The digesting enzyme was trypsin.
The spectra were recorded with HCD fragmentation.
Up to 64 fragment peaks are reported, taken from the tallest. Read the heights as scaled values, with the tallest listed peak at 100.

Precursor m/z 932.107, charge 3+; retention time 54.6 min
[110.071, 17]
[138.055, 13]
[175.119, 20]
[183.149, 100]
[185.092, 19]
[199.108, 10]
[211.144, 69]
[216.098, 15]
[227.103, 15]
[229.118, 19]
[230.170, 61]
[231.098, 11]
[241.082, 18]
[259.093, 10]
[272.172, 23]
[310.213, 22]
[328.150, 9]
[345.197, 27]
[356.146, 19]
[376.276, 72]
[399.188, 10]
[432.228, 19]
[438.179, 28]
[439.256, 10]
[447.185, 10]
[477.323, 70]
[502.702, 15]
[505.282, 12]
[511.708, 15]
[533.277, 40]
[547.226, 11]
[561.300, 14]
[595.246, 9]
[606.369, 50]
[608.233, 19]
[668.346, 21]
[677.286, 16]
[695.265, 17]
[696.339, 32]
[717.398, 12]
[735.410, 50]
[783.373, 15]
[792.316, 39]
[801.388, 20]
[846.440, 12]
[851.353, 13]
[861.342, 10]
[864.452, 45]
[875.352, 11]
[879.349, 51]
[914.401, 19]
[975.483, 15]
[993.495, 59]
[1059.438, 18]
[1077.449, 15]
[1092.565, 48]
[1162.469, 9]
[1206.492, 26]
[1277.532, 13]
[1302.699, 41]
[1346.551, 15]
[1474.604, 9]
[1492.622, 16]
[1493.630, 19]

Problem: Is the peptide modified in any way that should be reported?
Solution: Yes. To report: acetylation on the N-terminus and a TMT 6/10/11-plex tag on K23.

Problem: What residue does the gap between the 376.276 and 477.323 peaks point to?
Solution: Gap 101.047: threonine (T), residue mass 101.048.

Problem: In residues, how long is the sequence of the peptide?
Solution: The peptide is 23 residues long.

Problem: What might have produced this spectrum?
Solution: (+42.01)-AAPEEHDSPTEASQPIVEEEETK(+229.16)
Posterior probability: 0.99
Other candidates: none

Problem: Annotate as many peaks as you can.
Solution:
m/z 110.07: immonium H
m/z 183.15: internal PI-CO
m/z 185.09: b2
m/z 199.11: internal PT
m/z 211.14: internal PI
m/z 216.10: internal SQ
m/z 227.10: internal PE
m/z 229.12: internal VE
m/z 230.17: tag ion
m/z 231.10: internal TE
m/z 241.08: internal EE-H2O
m/z 259.09: internal EE
m/z 310.21: internal PIV
m/z 328.15: internal PTE
m/z 356.15: internal PEE
m/z 376.28: y1
m/z 399.19: internal PTEA
m/z 439.26: internal PIVE
m/z 477.32: y2
m/z 606.37: y3
m/z 608.23: internal PEEHD
m/z 677.29: b6
m/z 695.27: internal PEEHDS
m/z 717.40: y4-H2O
m/z 735.41: y4
m/z 792.32: b7
m/z 846.44: y5-H2O
m/z 851.35: a8
m/z 861.34: b8-H2O
m/z 864.45: y5
m/z 879.35: b8
m/z 975.48: y6-H2O
m/z 993.50: y6
m/z 1059.44: b10-H2O
m/z 1077.45: b10
m/z 1092.57: y7
m/z 1206.49: b11
m/z 1277.53: b12
m/z 1302.70: y9
m/z 1346.55: b13-H2O
m/z 1474.60: b14-H2O
m/z 1492.62: b14
m/z 1493.63: b14 isotope

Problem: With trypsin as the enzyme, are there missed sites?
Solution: Missed cleavages: none.

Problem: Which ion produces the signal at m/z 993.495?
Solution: The peak at m/z 993.495 is assigned to y6, which represents the last 6 residues (EEEETK), charge 1+.

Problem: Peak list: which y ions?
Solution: y1, y2, y3, y4, y5, y6, y7 and y9.